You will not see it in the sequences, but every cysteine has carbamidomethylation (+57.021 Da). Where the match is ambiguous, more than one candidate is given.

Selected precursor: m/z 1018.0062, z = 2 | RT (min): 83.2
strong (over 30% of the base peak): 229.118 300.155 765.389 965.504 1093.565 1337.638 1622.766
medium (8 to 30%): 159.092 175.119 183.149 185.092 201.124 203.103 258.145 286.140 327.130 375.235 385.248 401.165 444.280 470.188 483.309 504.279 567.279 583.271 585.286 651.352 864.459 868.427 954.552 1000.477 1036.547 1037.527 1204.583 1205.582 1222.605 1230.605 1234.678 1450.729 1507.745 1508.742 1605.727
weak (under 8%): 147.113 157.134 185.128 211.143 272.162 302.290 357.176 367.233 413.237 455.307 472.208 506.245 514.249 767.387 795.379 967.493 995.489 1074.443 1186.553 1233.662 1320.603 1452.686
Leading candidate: LDALN(+0.98)GLDEGATVNFESLR (prob. 98%)
Calculated monoisotopic mass: 2033.9906 Da | Matched intensity: 72% | Backbone bonds with an ion: 16 of 18 | Source protein: Chloroplast 50S ribosomal protein L15 (PRP, D7FKW4) | Residues: 147-165 | Organism: Ectocarpus siliculosus | Residues whose order the peaks leave open: L1-D2, S17-L18
Marked peaks: 157.134 int(AL-CO) | 175.119 y1 | 185.128 int(AL) | 201.124 a2 | 229.118 b2 | 272.162 a3 | 286.140 int(LN(+0.98)G) | 300.155 b3 | 357.176 int(ALN(+0.98)G) | 375.235 y3 | 401.165 int(N(+0.98)GLD) | 413.237 b4 | 504.279 y4 | 567.279 b6-H2O | 585.286 b6 | 651.352 y5 | 765.389 y6 | 864.459 y7 | 868.427 y16++ | 965.504 y8 | 1036.547 y9 | 1093.565 y10 | 1205.582 y11-NH3 | 1222.605 y11 | 1320.603 y12-NH3 | 1337.638 y12 | 1450.729 y13 | 1507.745 y14 | 1508.742 y14 isotope | 1605.727 y15-NH3 | 1622.766 y15

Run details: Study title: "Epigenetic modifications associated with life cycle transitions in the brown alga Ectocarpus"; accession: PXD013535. The sample was obtained from Ectocarpus siliculosus. Recorded for this sample: strain: Ec32; material: histones from isolated nuclei; extract: acid-extracted histones, SDS-PAGE gel band, protease digest. The enzyme used for digestion was trypsin. Fragment spectra were generated by HCD and measured on Q Exactive HF-X.